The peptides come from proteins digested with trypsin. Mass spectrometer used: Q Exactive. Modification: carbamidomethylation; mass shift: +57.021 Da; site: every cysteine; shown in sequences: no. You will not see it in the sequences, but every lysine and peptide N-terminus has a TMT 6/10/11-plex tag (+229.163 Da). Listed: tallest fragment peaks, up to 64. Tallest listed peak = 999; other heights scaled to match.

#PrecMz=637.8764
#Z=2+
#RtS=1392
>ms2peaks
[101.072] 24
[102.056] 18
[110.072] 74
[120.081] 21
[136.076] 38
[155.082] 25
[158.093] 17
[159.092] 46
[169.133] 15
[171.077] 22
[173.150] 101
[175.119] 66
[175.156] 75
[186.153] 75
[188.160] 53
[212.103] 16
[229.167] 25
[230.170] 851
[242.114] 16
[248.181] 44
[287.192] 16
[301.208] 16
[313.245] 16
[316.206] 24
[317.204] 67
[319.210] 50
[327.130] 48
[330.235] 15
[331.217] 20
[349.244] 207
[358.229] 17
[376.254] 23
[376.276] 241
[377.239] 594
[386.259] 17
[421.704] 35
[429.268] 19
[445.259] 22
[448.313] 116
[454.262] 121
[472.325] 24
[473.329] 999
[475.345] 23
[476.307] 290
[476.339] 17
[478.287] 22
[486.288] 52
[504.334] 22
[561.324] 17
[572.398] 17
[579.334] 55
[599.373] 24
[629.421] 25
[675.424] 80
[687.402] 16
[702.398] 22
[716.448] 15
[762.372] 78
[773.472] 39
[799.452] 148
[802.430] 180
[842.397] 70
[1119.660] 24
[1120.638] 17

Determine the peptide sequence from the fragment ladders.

The neutral mass is 1273.738 Da for the 2+ precursor at m/z 637.8764.

From a start of water plus a proton (19.018), the y ions read from the C-terminal end:
y1 376.276: +357.258 = K(+229.16)
y2 473.329: +97.053 = P
y4 702.398: +229.069 = a gap that may be D + N (this step gives no order)
y5 799.452: +97.054 = P
The last y ion falls 475.29 short of MH+, which corresponds to a gap that may be F + V, after taking off the terminal +229.16 (this step gives no order)

Take a proton (1.007) as the start and read the b series from the N-terminus:
b1 377.239: +376.232 = F with the terminal +229.16
b2 476.307: +99.068 = V
b4 687.402: +211.095 = a gap that may be N + P (this step gives no order)
b5 802.430: +115.028 = D
Final b -> MH+ less water: 454.30 = a gap that may be K(+229.16) + P (this step gives no order)

The complement of y 702.398 lies 114.05 from b 687.402: N

The matching sequence is FVPNDPK, which has a calculated mass of 1273.744 Da.

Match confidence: very strong, 99%
Fragment ions:
| m/z | ion |
|---|---|
| 120.081 | F immonium |
| 212.103 | int. PN |
| 230.170 | intact tag |
| 327.130 | int. PND |
| 349.244 | a1 |
| 376.276 | y1 |
| 377.239 | b1 |
| 448.313 | a2 |
| 473.329 | y2 |
| 476.307 | b2 |
| 687.402 | b4 |
| 702.398 | y4 |
| 799.452 | y5 |
| 802.430 | b5 |